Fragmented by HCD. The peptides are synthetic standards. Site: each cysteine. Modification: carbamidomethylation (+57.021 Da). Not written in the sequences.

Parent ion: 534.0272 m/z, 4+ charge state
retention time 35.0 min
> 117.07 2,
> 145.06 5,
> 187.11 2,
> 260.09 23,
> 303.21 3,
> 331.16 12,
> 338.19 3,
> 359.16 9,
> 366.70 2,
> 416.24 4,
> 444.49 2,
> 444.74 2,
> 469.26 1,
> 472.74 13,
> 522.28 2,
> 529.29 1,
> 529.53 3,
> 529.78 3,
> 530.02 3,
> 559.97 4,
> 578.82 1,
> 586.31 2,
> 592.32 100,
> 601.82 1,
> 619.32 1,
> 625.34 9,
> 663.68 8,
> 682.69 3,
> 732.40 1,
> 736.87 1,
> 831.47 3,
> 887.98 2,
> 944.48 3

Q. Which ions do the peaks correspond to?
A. 117.07 a2, 145.06 b2, 260.09 b3, 303.21 y2, 331.16 a4, 338.19 y6^2, 359.16 b4, 469.26 y18^4, 472.74 y9^2, 522.28 y10^2, 529.53 p-H2O^4, 529.78 p-NH3^4, 530.02 p-NH3^4 M+1, 559.97 y16^3, 578.82 y11^2, 586.31 b12-H2O^2, 592.32 y17^3, 619.32 internal-PGVEHV, 625.34 y18^3, 663.68 y19^3, 682.69 y20^3, 887.98 y17^2, 944.48 y9

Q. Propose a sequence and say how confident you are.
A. SGDVPGVEHVLVPGDTGVDKR
Probability: 98%